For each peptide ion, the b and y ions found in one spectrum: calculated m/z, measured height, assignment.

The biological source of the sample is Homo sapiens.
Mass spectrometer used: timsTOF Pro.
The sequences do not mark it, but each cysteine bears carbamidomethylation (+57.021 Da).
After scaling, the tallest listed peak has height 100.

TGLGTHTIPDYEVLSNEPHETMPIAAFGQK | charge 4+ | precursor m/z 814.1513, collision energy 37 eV
[
935.462,100.0 y17++
781.420,86.7 b8
643.307,69.3 b12++
713.861,68.9 y13++
831.472,67.9 y8
878.920,52.2 y16++
329.182,50.8 b4
665.335,47.8 y12++
668.336,47.4 b7
479.261,44.4 y4
334.672,44.0 b7++
497.254,42.3 b10++
567.289,38.9 b6
578.785,38.6 b11++
1156.563,37.2 b11
275.171,36.5 y2
1063.560,36.2 y10
416.240,31.7 y8++
734.420,31.1 y7
993.500,30.4 b10
240.134,29.7 y4++
430.230,29.7 b5
1049.517,28.0 y19++
778.382,27.0 y14++
1285.606,26.3 b12
1192.603,25.6 y11
1212.063,23.5 b22++
1131.049,21.5 y20++
1188.562,20.8 y21++
332.193,20.1 y3
1096.019,19.1 b20++
692.841,18.4 b13++
984.996,18.4 y18++
835.404,16.0 y15++
962.513,15.4 y9
550.298,14.0 y5
1384.674,14.0 b13
621.336,12.6 y6
391.214,11.9 b8++
914.442,3.8 b17++
]

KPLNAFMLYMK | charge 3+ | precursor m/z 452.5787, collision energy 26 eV
[
524.319,100.0 b5
685.341,59.4 y5
554.301,55.2 y4
452.227,50.5 y7++
441.217,45.3 y3
671.388,35.9 b6
277.654,34.9 y4++
278.153,34.4 y2
453.282,33.3 b4
802.428,32.8 b7
339.239,32.3 b3
]

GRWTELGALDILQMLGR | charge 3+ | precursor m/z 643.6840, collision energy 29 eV
[
232.140,100.0 y2
345.224,97.7 y3
727.394,96.1 b13++
630.299,66.2 b5
800.405,66.2 b7
871.442,64.6 b8
743.383,44.6 b6
604.324,41.5 y5
476.265,36.2 y4
945.519,25.4 y8
717.408,17.7 y6
]

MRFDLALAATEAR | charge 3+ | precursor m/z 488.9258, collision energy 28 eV
[
238.627,100.0 y4++
847.449,98.5 b7
618.321,91.1 y6
476.246,88.8 y4
663.328,73.9 b5
550.244,64.2 b4
288.149,62.0 b2
802.442,60.4 y8
734.365,51.5 b6
375.199,44.0 y3
731.405,44.0 y7
918.487,34.3 b8
435.217,28.4 b3
547.283,6.7 y5
]

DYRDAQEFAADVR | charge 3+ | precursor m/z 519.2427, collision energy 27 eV
[
531.289,100.0 y5
749.321,84.5 b6
807.400,81.4 y7
274.187,73.2 y2
621.263,73.2 b5
389.214,72.2 y3
678.357,60.8 y6
550.226,54.6 b4
1025.432,51.6 b8
878.364,41.2 b7
460.251,10.3 y4
]

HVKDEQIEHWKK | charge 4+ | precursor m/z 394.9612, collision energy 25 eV
[
237.135,100.0 b2
737.358,81.0 b6
461.287,57.0 y3
727.389,57.0 y5
609.299,50.4 b5
840.473,41.3 y6
598.346,29.8 y4
]

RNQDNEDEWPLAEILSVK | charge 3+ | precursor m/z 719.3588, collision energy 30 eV
[
485.303,100.0 y9++
1001.392,57.3 b8
594.239,36.6 b9++
759.461,28.1 y7
559.381,27.4 y5
799.348,27.1 b13++
333.213,26.2 y3
514.237,24.1 b4
446.297,22.9 y4
1187.471,20.1 b9
969.598,18.0 y9
757.322,17.1 b6
872.545,15.9 y8
628.280,14.3 b5
688.424,14.3 y6
1005.482,10.4 b17++
872.349,8.2 b7
1155.677,2.7 y10
]

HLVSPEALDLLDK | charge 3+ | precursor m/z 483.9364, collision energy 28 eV
[
437.251,100.0 b4
375.224,89.7 y3
251.150,63.1 b2
603.335,62.6 y5
787.456,55.6 y7
458.753,52.8 y8++
262.140,43.5 y2
488.308,41.1 y4
663.346,41.1 b6
962.494,40.6 b9
716.419,38.3 y6
350.219,35.1 b3
916.499,23.8 y8
652.348,22.4 b12++
734.383,21.5 b7
847.467,9.3 b8
]

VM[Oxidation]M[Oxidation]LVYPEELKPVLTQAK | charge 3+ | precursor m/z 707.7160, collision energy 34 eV
[
676.893,100.0 y12++
378.734,80.0 y7++
447.256,76.8 y4
756.461,73.6 y7
864.501,72.0 y15++
628.366,70.4 y11++
758.424,64.8 y13++
769.362,64.0 b6
1255.726,64.0 y11
247.111,60.0 b2
507.231,57.6 b4
938.018,50.4 y16++
394.146,45.6 b3
884.556,43.2 y8
560.340,40.8 y5
659.409,28.8 y6
606.299,16.8 b5
]

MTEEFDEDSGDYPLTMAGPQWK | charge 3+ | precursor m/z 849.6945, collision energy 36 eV
[
564.797,100.0 y10++
686.362,89.8 y6
558.303,72.9 y4
615.325,56.1 y5
1084.378,54.7 b9
638.249,50.7 b5
753.276,50.0 b6
1128.587,45.3 y10
1031.534,43.2 y9
491.181,41.2 b4
817.403,36.5 y7
918.450,33.8 y8
1256.426,32.4 b11
997.346,30.4 b8
1291.650,6.8 y11
]

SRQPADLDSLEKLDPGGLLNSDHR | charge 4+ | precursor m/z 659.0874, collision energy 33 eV
[
784.899,100.0 b14++
890.447,74.6 b17++
384.704,69.4 b7++
540.289,67.6 b5
628.280,63.0 y5
514.237,54.9 y4
711.378,45.7 y13++
861.936,45.7 b16++
1340.680,45.7 b12
312.178,43.9 y2
372.199,43.9 b3
946.989,36.4 b18++
655.316,31.2 b6
741.364,30.1 y6
933.471,29.5 y17++
970.459,27.2 b9
883.427,23.1 b8
1065.544,16.8 y10
1212.585,14.5 b11
]

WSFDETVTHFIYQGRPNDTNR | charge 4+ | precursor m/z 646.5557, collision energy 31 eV
[
390.210,100.0 y3
529.260,80.7 y9++
909.456,70.5 y15++
740.868,66.8 y12++
552.243,63.2 b9++
610.792,54.8 y10++
667.334,48.8 y11++
1526.695,47.6 b12
859.922,45.2 y14++
716.332,36.7 y6
809.398,33.7 y13++
536.214,27.7 b4
]